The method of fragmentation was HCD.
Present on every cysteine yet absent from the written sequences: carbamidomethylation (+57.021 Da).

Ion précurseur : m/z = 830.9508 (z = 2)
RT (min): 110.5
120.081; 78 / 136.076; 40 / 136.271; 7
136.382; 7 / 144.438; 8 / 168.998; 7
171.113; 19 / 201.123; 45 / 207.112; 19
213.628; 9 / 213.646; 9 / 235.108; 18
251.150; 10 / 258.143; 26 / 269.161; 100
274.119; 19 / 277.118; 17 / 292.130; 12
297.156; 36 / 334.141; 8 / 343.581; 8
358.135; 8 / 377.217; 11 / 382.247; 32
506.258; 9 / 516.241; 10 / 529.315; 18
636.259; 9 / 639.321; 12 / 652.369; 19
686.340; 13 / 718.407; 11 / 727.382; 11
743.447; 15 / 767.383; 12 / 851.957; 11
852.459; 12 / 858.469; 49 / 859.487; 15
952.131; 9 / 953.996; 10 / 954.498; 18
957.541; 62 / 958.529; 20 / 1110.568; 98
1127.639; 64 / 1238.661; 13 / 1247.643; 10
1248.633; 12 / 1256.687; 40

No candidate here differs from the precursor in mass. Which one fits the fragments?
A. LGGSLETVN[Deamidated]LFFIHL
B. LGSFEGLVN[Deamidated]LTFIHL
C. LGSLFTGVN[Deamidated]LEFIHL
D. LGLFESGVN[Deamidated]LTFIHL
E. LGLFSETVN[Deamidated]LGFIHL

B; LGSFEGLVN[Deamidated]LTFIHL.

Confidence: confident
Ions assigned: 120.08 immonium F, 171.11 b2, 207.11 int SF-CO, 235.11 int SF, 251.15 y2-H2O, 258.14 b3, 269.16 y2, 274.12 int GSF-H2O, 277.12 int FE, 292.13 int GSF, 334.14 int FEG, 382.25 y3, 516.24 b5-H2O, 529.32 y4, 686.34 b7-H2O, 743.45 y6, 858.47 y7, 957.54 y8, 1127.64 y10, 1238.66 y11-H2O, 1256.69 y11